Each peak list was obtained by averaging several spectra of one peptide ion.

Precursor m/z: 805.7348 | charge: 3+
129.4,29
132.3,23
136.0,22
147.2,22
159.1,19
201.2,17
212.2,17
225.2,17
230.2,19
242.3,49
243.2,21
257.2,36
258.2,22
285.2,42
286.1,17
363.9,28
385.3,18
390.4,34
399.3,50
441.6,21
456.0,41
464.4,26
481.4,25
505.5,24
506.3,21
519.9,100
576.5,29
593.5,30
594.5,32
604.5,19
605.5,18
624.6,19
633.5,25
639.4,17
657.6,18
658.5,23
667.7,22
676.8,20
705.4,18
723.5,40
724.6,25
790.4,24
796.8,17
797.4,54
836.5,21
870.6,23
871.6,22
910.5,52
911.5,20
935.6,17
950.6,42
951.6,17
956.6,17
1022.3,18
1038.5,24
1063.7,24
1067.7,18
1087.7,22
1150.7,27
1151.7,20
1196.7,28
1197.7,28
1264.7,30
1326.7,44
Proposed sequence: DDRDHSAIQLNSLNIELGNYK - 99%
Mods: none; Chemical formula: C102H163N31O37; Calculated monoisotopic mass: 2414.1826 Da
Interpreted peaks: [(147.2, "y1"), (363.9, "b6++"), (399.3, "b7++"), (456.0, "b8++"), (481.4, "y4"), (519.9, "b9++"), (594.5, "y5"), (633.5, "b11++"), (639.4, "b5"), (705.4, "y6-H2O"), (723.5, "y6"), (790.4, "b14++"), (797.4, "b7"), (836.5, "y7"), (910.5, "b8"), (950.6, "y8"), (951.6, "y8 isotope"), (1038.5, "b9"), (1063.7, "y9"), (1150.7, "y10 or y20++"), (1264.7, "y11")]

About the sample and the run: Organism(s): Zea mays. MS2 fragmentation method: HCD. Fragment masses are of low resolution, good to about 0.5 m/z.